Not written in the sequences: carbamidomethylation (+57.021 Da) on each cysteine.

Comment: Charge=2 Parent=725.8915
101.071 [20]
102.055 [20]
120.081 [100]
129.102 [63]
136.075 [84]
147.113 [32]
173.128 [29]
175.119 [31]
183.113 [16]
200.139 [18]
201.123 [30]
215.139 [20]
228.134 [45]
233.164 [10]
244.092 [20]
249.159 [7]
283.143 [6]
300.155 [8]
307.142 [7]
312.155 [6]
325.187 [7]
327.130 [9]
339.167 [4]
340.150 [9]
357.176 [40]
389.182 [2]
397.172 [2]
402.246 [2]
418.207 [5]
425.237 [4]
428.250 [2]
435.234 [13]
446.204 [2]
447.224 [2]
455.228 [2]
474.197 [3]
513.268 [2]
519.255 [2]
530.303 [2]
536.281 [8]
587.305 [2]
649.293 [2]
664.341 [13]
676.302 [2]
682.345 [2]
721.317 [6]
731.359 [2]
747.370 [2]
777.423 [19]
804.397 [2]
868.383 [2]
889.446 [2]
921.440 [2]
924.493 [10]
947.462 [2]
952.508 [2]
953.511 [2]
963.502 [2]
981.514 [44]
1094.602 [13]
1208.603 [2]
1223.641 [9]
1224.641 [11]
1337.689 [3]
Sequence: INELGFIQTPYR (confidence 99%)
Modified residues: none
Formula: C67H103N17O19
Calculated mass: 1449.7616 Da
Error: +4.7 ppm
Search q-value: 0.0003
Precursor neutral mass: 1449.768 Da
Stretches of unproven order: P10-Y11
Labelled peaks:
175.119	y1 +R
435.234	y3 +PY
536.281	y4 +T
664.341	y5 +Q
777.423	y6 +I
924.493	y7 +F
981.514	y8 +G
1094.602	y9 +L
1223.641	y10 +E
1337.689	y11 +N
228.134	b2 +IN
357.176	b3 +E
418.207	y3-NH3
519.255	y4-NH3
963.502	y8-H2O
339.167	b3-H2O
340.150	b3-NH3
200.139	a2
244.092	internal NE
300.155	internal ELG
447.224	internal ELGF
101.071	imm. Q
102.055	imm. E
120.081	imm. F
136.075	imm. Y
1224.641	y10 isotope

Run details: Enzyme: trypsin. The mass spectrometer was Q Exactive HF.